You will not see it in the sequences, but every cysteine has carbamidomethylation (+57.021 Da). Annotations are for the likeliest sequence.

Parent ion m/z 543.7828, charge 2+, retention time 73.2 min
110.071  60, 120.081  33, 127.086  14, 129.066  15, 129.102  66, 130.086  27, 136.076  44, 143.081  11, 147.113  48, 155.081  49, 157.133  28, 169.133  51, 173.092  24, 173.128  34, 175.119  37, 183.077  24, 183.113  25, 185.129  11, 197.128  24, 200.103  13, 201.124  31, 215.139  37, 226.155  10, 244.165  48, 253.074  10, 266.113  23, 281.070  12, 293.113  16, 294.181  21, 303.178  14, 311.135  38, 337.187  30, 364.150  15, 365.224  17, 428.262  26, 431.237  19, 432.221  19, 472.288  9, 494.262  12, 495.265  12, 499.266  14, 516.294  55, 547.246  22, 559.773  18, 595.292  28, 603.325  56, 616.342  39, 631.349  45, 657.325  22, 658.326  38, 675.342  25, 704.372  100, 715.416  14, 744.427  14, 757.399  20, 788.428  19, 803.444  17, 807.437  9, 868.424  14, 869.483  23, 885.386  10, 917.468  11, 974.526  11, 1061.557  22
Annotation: [(175.119, "y1+"), (516.294, "y4+"), (603.325, "y5+"), (704.372, "y6+"), (803.444, "y7+"), (499.266, "y4-NH3+"), (266.113, "b3-H2O+"), (120.081, "imm(F)")]
Matches:
#1 EGPVTSPPFR	99%
Modifications: none
Chemical formula: C49H75N13O15
Calculated mass: 1085.5506 Da
Share of listed intensity explained: 20%
Cleavages seen: 5 of 9
Source protein: Serine/threonine-protein kinase WNK1 (Wnk1, P83741)
Location: 1968-1977
Observed mass: 1085.551 Da

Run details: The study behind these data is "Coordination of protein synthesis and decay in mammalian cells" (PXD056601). The sample analysed here came from Mus musculus. Enzyme: trypsin. The spectra come from Orbitrap Exploris 480, and fragmentation was by HCD.